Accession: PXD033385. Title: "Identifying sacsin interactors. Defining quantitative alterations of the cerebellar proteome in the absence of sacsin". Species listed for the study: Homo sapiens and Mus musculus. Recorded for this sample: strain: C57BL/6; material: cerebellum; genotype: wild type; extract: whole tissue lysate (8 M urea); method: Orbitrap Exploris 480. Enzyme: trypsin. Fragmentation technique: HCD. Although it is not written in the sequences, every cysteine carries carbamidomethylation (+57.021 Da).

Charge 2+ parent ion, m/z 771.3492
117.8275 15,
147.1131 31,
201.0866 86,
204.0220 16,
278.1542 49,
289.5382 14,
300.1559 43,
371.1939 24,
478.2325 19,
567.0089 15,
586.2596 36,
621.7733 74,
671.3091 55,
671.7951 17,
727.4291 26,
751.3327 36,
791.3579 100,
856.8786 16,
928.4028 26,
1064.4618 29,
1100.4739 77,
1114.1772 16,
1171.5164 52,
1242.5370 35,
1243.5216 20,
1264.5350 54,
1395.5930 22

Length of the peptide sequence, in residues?
Length: 15 residues.

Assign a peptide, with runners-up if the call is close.
AEVAAGDHPTDAEMK (confidence 99%)

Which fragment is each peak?
147.11 [y1+], 278.15 [y2+], 478.23 [y4+], 791.36 [y7+], 928.40 [y8+], 1100.47 [y10+], 1171.52 [y11+], 586.26 [y11++], 1242.54 [y12+], 621.77 [y12++], 671.31 [y13++], 201.09 [b2+], 300.16 [b3+], 371.19 [b4+], 751.33 [b8+], 1064.46 [b11+], 1264.54 [b13+], 1395.59 [b14+]

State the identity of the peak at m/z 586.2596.
m/z 586.2596, ion y11++, the last 11 residues (AGDHPTDAEMK), charge 2+.

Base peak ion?
What appears at m/z 791.3579 is y7+, namely the last 7 residues (PTDAEMK), charge 1+.

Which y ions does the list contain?
y1, y2, y4, y7, y8, y10, y11, y12 and y13.